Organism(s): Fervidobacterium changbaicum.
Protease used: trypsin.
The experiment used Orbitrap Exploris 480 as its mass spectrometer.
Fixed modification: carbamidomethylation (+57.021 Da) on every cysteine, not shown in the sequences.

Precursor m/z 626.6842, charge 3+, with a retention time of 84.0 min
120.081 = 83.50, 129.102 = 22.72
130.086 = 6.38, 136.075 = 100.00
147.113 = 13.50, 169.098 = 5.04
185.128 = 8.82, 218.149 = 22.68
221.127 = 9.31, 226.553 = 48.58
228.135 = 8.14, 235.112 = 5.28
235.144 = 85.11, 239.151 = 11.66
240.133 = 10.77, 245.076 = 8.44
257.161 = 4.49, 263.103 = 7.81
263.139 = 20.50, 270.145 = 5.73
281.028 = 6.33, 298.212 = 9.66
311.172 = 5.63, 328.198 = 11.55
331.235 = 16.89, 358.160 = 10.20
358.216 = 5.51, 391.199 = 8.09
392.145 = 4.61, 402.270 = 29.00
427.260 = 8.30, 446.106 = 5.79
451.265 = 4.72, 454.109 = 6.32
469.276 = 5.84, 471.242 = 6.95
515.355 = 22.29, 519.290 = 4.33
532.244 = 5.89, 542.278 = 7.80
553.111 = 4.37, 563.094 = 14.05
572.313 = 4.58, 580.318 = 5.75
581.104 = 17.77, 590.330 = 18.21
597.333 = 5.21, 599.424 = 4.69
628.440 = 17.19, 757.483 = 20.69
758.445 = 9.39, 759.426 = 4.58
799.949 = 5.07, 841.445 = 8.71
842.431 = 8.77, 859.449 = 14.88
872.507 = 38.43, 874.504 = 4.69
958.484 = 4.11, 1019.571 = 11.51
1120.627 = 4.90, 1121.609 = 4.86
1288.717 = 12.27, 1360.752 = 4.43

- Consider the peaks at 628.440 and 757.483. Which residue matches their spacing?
  The separation is 129.043, consistent with glutamate (E) at residue mass 129.043.

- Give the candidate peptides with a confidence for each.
  1. YVQKAPATFDELIALAK	99%

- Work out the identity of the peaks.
  147.113  y1
218.149  y2
331.235  y3
402.270  y4
515.355  y5
628.440  y6
757.483  y7
872.507  y8
1019.571  y9
1120.627  y10
1288.717  y12
263.139  b2
391.199  b3
519.290  b4
590.330  b5
129.102  y1-H2O
130.086  y1-NH3
799.949  y15-NH3++
572.313  b5-H2O
842.431  b8-NH3
235.144  a2
169.098  AP internal
185.128  IA internal
228.135  VQ internal
240.133  APA internal
245.076  DE internal
257.161  QK internal
263.103  FD internal
270.145  PAT internal
298.212  LIA internal
328.198  QKA internal
358.160  DEL internal
392.145  FDE internal
471.242  DELI internal
532.244  PATFD internal
120.081  imm(F)
136.075  imm(Y)

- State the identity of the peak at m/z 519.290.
  For m/z 519.290, the assignment is b4: the first 4 residues (YVQK), charge 1+.

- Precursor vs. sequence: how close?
  Using the theoretical m/z of 626.6839, one obtains an error of +0.5 ppm.

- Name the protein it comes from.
  Maltose ABC transporter substrate-binding protein (CBS1_02385, A0ABX5QQG3), residues 137 to 153.